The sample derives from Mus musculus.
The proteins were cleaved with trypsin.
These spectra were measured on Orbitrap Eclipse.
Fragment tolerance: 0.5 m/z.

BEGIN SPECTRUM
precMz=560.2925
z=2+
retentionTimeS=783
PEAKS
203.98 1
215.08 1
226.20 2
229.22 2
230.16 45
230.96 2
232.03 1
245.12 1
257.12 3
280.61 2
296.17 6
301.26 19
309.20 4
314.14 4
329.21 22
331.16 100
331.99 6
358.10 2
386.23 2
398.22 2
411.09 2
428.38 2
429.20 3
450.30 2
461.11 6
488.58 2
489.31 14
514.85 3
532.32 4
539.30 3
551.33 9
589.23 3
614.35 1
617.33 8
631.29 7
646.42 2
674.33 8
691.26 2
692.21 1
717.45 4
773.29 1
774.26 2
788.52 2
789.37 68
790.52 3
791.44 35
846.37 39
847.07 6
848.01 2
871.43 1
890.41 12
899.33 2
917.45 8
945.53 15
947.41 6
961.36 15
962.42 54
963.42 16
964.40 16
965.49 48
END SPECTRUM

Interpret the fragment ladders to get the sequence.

Precursor record: m/z 560.2925 | charge 2+ | neutral mass 1118.570 Da.

From a start of water plus a proton (19.018), the y ions read from the C-terminal end:
y 331.16: +312.14 = perhaps R + R
y 631.29: +300.13 = possibly H + Y, or N + W
y 791.44: +160.15 = C(+57.02)
Subtracting the last y ion from MH+: 328.14 = V with the terminal +229.16

Reading from the N-terminal end, the b series starts at a proton (1.007):
b1 329.21: +328.20 = V with the terminal +229.16
b2 489.31: +160.10 = C(+57.02)
b 617.33: +128.02 = possibly Q, or A + G
b 674.33: +57.00 = G
b 789.37: +115.04 = D
b 846.37: +57.00 = G
b 945.53: +99.16 = V
From the final b ion to the full peptide (MH+, water subtracted): 156.04 = R

Together the steps give (tmt)-VC(cam)[128.02 Da]GDGVR, with each open stretch written as its mass.

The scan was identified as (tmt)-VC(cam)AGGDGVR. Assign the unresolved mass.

Gap 128.02 -> AG (128.059)
The whole peptide comes to 1118.571 Da, against 1118.570 measured.

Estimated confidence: 99%
Peak assignments: 257.12 = y2-NH3, 301.26 = a1, 314.14 = y3-NH3, 329.21 = b1, 331.16 = y3, 429.20 = y4-NH3, 461.11 = a2, 489.31 = b2, 532.32 = a3, 551.33 = p-H2O++, 589.23 = a4, 617.33 = b4, 631.29 = y7, 674.33 = b5, 774.26 = y8-NH3, 789.37 = b6, 790.52 = b6 isotope, 791.44 = y8, 846.37 = b7, 917.45 = a8, 945.53 = b8